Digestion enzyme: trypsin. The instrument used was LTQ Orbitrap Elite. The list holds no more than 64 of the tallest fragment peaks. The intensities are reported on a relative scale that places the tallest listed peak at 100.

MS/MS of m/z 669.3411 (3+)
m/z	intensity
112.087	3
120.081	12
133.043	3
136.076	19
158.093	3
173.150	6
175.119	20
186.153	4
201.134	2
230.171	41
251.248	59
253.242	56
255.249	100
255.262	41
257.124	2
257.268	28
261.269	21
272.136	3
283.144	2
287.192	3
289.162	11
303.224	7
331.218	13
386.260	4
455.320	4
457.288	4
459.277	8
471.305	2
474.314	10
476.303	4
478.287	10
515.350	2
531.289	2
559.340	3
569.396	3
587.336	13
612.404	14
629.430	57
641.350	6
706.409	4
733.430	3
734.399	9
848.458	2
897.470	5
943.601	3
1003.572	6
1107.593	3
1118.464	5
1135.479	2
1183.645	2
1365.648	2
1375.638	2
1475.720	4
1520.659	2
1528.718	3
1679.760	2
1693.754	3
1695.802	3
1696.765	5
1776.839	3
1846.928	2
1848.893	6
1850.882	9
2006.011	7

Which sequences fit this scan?
1. [+229.1629]-TFYC[+57.0215]SDDK[+229.1629]LENR 99%

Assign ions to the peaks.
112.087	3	imm(R-NH3)
120.081	12	imm(F)
133.043	3	imm(C(cam))
136.076	19	imm(Y)
158.093	3	y(1)-NH3
173.150	6	unknown
175.119	20	y(1)
186.153	4	unknown
201.134	2	unknown
230.171	41	cleaved tag
251.248	59	unknown
253.242	56	unknown
255.249	100	unknown
255.262	41	unknown
257.124	2	unknown
257.268	28	unknown
261.269	21	unknown
272.136	3	y(2)-NH3
283.144	2	unknown
287.192	3	unknown
289.162	11	y(2)
303.224	7	a(1)
331.218	13	b(1)
386.260	4	unknown
455.320	4	unknown
457.288	4	unknown
459.277	8	unknown
471.305	2	unknown
474.314	10	unknown
476.303	4	unknown
478.287	10	b(2)
515.350	2	unknown
531.289	2	y(4)
559.340	3	unknown
569.396	3	unknown
587.336	13	unknown
612.404	14	unknown
629.430	57	unknown
641.350	6	b(3)
706.409	4	unknown
733.430	3	unknown
734.399	9	unknown
848.458	2	unknown
897.470	5	unknown
943.601	3	unknown
1003.572	6	y(6)
1107.593	3	unknown
1118.464	5	b(7)
1135.479	2	unknown
1183.645	2	unknown
1365.648	2	unknown
1375.638	2	unknown
1475.720	4	b(8)
1520.659	2	unknown
1528.718	3	y(10)
1679.760	2	unknown
1693.754	3	unknown
1695.802	3	unknown
1696.765	5	unknown
1776.839	3	unknown
1846.928	2	unknown
1848.893	6	unknown
1850.882	9	unknown
2006.011	7	parent

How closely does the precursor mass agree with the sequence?
The deviation from the calculated m/z of 669.3400 is +1.7 ppm.

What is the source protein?
Betaine-homocysteine methyltransferase (A0A3Q2E172), residues 82 to 93 (other genes whose proteins hold it: 1).

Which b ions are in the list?
b1, b2, b3, b7 and b8.